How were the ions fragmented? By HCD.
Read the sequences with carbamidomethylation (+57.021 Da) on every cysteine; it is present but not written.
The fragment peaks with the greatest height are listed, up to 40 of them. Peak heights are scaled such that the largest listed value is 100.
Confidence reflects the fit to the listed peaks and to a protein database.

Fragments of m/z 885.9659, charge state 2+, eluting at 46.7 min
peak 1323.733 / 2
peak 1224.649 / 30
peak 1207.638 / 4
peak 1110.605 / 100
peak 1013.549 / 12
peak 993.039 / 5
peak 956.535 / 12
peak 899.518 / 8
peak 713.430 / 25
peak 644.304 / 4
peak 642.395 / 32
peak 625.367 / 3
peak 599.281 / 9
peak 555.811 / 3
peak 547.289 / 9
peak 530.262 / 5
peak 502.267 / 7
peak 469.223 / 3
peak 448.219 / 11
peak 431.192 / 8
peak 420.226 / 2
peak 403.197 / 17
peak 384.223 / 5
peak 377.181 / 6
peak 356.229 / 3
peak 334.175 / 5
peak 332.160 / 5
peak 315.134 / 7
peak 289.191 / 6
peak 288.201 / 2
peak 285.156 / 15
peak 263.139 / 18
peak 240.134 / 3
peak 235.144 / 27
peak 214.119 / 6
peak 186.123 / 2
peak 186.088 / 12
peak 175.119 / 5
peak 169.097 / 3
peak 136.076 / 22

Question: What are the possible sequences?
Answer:
1. YVANVNPGGWAPASVLR: 99%

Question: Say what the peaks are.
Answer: y1 +R at 175.119 | y2 +L at 288.201 | y6 at 642.395 | y7 +A at 713.430 | y8 +W at 899.518 | y9 +G at 956.535 | y10 +G at 1013.549 | y11 +P at 1110.605 | y11++ at 555.811 | y12 +N at 1224.649 | y13 +V at 1323.733 | b2 +YV at 263.139 | b3 +A at 334.175 | b4 +N at 448.219 | b5 +V at 547.289 | y6-NH3 at 625.367 | y12-NH3 at 1207.638 | b4-NH3 at 431.192 | b5-NH3 at 530.262 | b6-NH3 at 644.304 | a2 at 235.144 | a4 at 420.226 | int AP at 169.097 | int AN at 186.088 | int NV-CO at 186.123 | int NV at 214.119 | int APA at 240.134 | int VAN at 285.156 | int VANV at 384.223 | int PGGWA at 469.223 | immonium Y at 136.076